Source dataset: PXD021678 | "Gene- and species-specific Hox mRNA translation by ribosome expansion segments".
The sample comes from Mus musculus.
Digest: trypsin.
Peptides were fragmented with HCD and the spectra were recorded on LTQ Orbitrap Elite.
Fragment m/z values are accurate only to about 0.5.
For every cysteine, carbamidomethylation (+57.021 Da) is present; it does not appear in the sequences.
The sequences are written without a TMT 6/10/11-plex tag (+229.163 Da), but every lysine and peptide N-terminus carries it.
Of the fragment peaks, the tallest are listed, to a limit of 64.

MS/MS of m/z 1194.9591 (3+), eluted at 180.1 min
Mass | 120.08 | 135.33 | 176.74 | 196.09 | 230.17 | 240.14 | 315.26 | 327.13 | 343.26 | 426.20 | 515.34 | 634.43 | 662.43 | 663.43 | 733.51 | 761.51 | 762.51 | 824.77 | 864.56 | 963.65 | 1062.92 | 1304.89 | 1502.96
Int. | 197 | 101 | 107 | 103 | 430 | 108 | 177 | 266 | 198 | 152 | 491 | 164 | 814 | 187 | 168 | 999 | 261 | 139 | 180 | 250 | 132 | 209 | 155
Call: ITAFVPNDGCLNFIEENDEVLVAGFGRK
Conf.: probable
PTMs: only the fixed ones
Formula: C155[13C]8H254N38[15N]2O48S
Monoisotopic mass: 3581.8594 Da
Matched intensity: 72%
Bonds covered: 7 of 27
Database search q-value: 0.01
Protein match: Small ribosomal subunit protein uS12 (Rps23, P62267)
Position in protein: 81-108
Taxon: Mus musculus
Stretches of unproven order: T2-A3, P6-D18, E19-L21, A23-K28
Peaks accounted for:
b_5 761.51
b_4 662.43
b_3 515.34
b_5 13C 762.51
y_7 963.65
y_10 1304.89
b_1 343.26
immonium F 120.08
b_4 13C 663.43
y_6 864.56
a_1 315.26
a_5 733.51
a_4 634.43